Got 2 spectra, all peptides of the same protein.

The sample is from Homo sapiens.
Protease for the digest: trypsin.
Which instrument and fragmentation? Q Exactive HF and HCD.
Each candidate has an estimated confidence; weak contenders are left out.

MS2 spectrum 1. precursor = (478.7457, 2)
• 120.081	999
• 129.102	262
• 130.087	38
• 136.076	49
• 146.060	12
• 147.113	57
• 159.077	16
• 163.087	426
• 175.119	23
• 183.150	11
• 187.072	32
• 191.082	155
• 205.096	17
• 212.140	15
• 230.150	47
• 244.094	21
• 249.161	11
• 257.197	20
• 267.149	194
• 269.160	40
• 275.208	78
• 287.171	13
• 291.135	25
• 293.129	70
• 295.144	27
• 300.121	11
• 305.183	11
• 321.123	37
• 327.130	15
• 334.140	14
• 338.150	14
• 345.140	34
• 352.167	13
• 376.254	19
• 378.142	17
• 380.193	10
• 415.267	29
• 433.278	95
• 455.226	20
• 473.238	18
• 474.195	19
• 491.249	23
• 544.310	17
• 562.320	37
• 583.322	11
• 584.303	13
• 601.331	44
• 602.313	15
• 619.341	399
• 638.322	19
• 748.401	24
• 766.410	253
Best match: [Carbamyl]-FFGEGTKK
Confidence in the match: probable
Peak annotations:
mz,ion
120.08,imm(F)
129.10,y1-18
130.09,y1-17
147.11,y1
159.08,int. GT
163.09,a1
187.07,int. GE
191.08,b1
205.10,int. FG
212.14,int. TK-18
230.15,int. TK
244.09,int. GEG
257.20,y2-18
269.16,int. GTK-18
275.21,y2
287.17,int. GTK
334.14,int. FGE
338.15,b2
345.14,int. GEGT
376.25,y3
415.27,y4-18
433.28,y4
544.31,y5-18
562.32,y5
601.33,y6-18
602.31,y6-17
619.34,y6
748.40,y7-18
766.41,y7

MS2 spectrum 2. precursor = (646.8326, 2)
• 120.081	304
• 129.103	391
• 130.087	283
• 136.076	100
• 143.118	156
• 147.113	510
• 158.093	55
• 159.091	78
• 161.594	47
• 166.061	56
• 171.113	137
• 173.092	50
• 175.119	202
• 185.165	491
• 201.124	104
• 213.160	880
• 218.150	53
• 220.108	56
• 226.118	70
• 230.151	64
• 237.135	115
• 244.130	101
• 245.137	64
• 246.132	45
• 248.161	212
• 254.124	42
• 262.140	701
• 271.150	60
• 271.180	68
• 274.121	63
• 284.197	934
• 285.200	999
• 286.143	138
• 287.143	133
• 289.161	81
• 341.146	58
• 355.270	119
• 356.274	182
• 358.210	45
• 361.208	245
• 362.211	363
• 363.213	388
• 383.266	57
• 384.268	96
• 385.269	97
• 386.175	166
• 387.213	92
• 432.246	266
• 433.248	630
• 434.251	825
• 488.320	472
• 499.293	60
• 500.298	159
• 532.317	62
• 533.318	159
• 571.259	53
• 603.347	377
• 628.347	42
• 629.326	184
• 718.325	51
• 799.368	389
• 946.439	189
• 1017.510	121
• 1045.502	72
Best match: NRN[Deamidated]NALDFVTK
Confidence in the match: probable
Peak annotations:
mz,ion
120.08,imm(F)
129.10,y1-18
130.09,y1-17
147.11,y1
230.15,y2-18
248.16,y2
254.12,b2-17
271.15,b2
386.18,b3
571.26,b5
799.37,b7
946.44,b8
1017.51,a9
1045.50,b9

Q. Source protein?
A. Apolipoprotein B-100 (APOB, P04114).